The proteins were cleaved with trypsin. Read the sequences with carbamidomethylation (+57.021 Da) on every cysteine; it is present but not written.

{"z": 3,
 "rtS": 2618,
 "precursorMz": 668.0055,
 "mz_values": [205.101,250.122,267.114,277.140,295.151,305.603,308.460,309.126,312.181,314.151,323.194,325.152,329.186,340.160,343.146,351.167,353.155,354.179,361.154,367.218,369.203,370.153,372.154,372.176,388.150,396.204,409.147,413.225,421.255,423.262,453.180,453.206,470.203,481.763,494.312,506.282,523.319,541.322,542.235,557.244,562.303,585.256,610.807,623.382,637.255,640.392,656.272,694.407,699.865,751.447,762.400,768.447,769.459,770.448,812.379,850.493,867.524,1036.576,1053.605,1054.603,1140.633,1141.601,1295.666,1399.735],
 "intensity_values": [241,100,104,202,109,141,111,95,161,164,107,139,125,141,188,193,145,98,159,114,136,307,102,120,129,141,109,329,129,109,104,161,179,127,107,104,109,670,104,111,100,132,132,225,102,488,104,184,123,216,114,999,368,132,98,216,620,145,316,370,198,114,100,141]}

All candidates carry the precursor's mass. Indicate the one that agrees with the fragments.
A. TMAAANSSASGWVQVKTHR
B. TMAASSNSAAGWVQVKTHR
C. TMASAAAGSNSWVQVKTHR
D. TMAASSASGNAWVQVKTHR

C - TMASAAAGSNSWVQVKTHR.

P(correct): 0.99
Peak identities:
768.447 → y6
541.322 → y4
867.524 → y7
640.392 → y5
1054.603 → y8 M+1
413.225 → y3
1053.605 → y8
205.101 → a2
850.493 → y7-NH3
1140.633 → y9
312.181 → y2
361.154 → int(MASA)
1036.576 → y8-NH3
396.204 → y3-NH3
699.865 → y12^2
762.400 → y14-NH3^2
295.151 → y2-NH3
523.319 → y4-H2O
562.303 → y9-NH3^2